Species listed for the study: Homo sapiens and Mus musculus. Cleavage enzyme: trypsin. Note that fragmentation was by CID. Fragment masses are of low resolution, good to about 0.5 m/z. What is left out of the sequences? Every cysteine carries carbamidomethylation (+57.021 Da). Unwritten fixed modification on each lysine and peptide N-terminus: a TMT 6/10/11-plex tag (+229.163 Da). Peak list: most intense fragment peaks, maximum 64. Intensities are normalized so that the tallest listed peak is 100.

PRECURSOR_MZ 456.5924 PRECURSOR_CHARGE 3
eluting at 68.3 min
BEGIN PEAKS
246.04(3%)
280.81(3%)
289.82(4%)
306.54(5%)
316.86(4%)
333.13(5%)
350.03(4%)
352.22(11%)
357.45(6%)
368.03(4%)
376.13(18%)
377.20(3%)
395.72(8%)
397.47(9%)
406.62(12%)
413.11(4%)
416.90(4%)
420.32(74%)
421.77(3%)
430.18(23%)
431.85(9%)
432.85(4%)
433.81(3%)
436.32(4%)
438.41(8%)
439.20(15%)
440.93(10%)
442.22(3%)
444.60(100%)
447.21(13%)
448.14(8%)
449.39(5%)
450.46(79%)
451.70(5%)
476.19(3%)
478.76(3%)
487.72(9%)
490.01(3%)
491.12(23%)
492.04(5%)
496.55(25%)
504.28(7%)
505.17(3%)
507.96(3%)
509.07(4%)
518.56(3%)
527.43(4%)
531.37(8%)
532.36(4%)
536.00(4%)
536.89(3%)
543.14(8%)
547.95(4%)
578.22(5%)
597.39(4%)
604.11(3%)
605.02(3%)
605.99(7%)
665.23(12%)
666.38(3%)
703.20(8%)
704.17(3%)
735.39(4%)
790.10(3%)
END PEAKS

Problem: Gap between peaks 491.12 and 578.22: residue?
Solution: Peak-to-peak difference 87.10; matches serine (S), residue mass 87.03.

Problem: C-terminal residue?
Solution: K, lysine.

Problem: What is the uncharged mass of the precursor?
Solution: Using (m/z − 1.00728) × 3, the mass is 1366.755 Da.

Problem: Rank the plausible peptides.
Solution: ISICSSDK (confident)

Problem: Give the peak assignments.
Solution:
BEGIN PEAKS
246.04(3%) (none)
280.81(3%) (none)
289.82(4%) (none)
306.54(5%) (none)
316.86(4%) (none)
333.13(5%) (none)
350.03(4%) (none)
352.22(11%) (b4++)
357.45(6%) (none)
368.03(4%) (none)
376.13(18%) (y1)
377.20(3%) (y1 isotope)
395.72(8%) (b5++)
397.47(9%) (none)
406.62(12%) (none)
413.11(4%) (none)
416.90(4%) (none)
420.32(74%) (none)
421.77(3%) (none)
430.18(23%) (b2)
431.85(9%) (none)
432.85(4%) (none)
433.81(3%) (none)
436.32(4%) (none)
438.41(8%) (none)
439.20(15%) (b6++)
440.93(10%) (none)
442.22(3%) (none)
444.60(100%) (none)
447.21(13%) (none)
448.14(8%) (none)
449.39(5%) (none)
450.46(79%) (precursor-H2O+++)
451.70(5%) (none)
476.19(3%) (none)
478.76(3%) (none)
487.72(9%) (b7-H2O++)
490.01(3%) (none)
491.12(23%) (y2)
492.04(5%) (y2 isotope)
496.55(25%) (b7++)
504.28(7%) (none)
505.17(3%) (none)
507.96(3%) (none)
509.07(4%) (none)
518.56(3%) (none)
527.43(4%) (none)
531.37(8%) (none)
532.36(4%) (none)
536.00(4%) (none)
536.89(3%) (none)
543.14(8%) (b3)
547.95(4%) (none)
578.22(5%) (y3)
597.39(4%) (none)
604.11(3%) (none)
605.02(3%) (none)
605.99(7%) (none)
665.23(12%) (y4)
666.38(3%) (y4 isotope)
703.20(8%) (b4)
704.17(3%) (b4 isotope)
735.39(4%) (none)
790.10(3%) (none)
END PEAKS